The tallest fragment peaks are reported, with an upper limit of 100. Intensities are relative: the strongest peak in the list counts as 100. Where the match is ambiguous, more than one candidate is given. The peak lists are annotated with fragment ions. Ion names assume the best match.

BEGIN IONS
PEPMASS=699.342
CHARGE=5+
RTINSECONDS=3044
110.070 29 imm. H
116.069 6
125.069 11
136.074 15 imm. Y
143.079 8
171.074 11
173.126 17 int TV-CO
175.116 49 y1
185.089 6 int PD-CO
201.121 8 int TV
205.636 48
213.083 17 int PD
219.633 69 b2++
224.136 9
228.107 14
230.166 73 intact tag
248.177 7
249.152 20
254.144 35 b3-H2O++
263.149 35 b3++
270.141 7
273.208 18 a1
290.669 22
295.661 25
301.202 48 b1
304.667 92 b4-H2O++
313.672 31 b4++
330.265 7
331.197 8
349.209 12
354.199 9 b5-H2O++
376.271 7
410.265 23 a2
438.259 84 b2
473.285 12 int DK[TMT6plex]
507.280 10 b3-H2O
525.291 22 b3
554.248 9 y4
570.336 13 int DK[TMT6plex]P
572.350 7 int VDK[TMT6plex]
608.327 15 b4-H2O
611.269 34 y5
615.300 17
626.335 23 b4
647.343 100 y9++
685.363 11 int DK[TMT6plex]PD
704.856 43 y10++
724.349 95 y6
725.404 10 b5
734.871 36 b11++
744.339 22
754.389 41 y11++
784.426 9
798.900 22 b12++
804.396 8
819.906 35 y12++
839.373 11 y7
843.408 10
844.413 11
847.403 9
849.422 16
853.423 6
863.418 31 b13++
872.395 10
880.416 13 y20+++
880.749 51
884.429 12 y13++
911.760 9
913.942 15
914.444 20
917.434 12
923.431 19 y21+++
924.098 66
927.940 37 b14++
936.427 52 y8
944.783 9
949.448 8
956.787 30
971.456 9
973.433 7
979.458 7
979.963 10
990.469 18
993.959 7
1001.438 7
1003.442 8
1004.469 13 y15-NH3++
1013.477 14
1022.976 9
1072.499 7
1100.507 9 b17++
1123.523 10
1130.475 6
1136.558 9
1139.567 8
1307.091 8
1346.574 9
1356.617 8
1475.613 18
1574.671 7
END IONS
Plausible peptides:
  [TMT6plex]-AHSTVETERLDQEEMVDK[TMT6plex]PDIGSYER (very high)
Modified residues: a TMT 6/10/11-plex tag on the N-terminus and a TMT 6/10/11-plex tag on K18; Chemical formula: C142[13C]8H240N38[15N]2O53S; Monoisotopic mass: 3491.7244 Da; Backbone bonds with an ion: 19 of 25; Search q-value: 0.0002; Protein: DmX-like protein 2 (Dmxl2, Q8BPN8); Protein positions: 2096-2121; Observed mass: 3491.674 Da

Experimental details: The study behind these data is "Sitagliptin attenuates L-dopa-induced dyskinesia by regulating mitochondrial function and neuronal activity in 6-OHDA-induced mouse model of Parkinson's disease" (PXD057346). Organism(s): Mus musculus. Protein cleavage by trypsin. Tandem mass spectra were obtained on Orbitrap Exploris 240 by means of HCD fragmentation.